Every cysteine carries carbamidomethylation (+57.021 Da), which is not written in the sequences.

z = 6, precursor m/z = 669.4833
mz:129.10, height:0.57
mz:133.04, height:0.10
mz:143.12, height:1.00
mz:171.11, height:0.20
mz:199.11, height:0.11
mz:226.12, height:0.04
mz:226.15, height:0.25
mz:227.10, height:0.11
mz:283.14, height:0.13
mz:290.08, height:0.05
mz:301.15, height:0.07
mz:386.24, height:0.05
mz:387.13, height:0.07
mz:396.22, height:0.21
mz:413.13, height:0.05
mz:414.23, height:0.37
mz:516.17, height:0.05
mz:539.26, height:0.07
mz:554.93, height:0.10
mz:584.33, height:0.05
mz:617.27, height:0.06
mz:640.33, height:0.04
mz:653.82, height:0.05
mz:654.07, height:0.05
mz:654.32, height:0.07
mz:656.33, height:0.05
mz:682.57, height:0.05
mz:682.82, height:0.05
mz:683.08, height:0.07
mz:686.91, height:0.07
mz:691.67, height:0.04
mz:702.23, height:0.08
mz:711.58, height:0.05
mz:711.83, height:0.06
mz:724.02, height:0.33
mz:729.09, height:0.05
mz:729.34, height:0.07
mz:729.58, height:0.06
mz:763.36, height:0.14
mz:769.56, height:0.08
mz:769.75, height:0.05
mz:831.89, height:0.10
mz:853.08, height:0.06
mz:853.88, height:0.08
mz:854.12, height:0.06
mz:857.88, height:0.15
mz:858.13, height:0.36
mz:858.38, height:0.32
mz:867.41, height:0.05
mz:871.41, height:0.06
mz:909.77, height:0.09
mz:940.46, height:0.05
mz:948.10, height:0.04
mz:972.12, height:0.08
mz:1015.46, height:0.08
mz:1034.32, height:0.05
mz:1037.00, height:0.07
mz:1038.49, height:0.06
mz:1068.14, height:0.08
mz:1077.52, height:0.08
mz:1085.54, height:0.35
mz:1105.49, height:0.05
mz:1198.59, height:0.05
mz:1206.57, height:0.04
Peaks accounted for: 940.46 = y7; 1077.52 = y8; 539.26 = y8^2; 1206.57 = y9; 763.36 = y12^2; 831.89 = y13^2; 554.93 = y13^3; 867.41 = y14^2; 1037.00 = y17^2; 691.67 = y17^3; 1085.54 = y18^2; 724.02 = y18^3; 871.41 = y22^3; 909.77 = y23^3; 948.10 = y24^3; 1068.14 = y27^3; 171.11 = b2; 584.33 = b6; 129.10 = y1-18; 143.12 = a2; 301.15 = GDK internal; 387.13 = PEC internal; 414.23 = GDKL internal; 516.17 = PECE internal; 133.04 = imm(C(cam))
Match: AVGDKLPECEADDGCPKPPEIAHGYVEHSVRYQCK - fairly confident
Modifications: only the fixed ones
Chemical formula: C171H263N49O57S3
Calculated monoisotopic mass: 4010.8350 Da
Precursor error: +5.3 ppm
Cleavages seen: 14 of 34
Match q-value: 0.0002
Protein: Haptoglobin (HP, P00738)
Species: Homo sapiens
Measured neutral mass: 4010.856 Da
Order not shown by the fragments: A1-V2, G3-L6, P7-E8, C9-A11, G14-K17, P19-I21, G24-V26, S29-K35

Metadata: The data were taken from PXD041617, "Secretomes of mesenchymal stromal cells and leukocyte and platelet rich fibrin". Sample: Homo sapiens. Sample conditions: material: L-PRF conditioned medium; extract: conditioned medium, 3 kDa ultrafiltration. The peptides come from proteins digested with trypsin. MS instrument: LTQ Orbitrap Elite | fragmentation: HCD.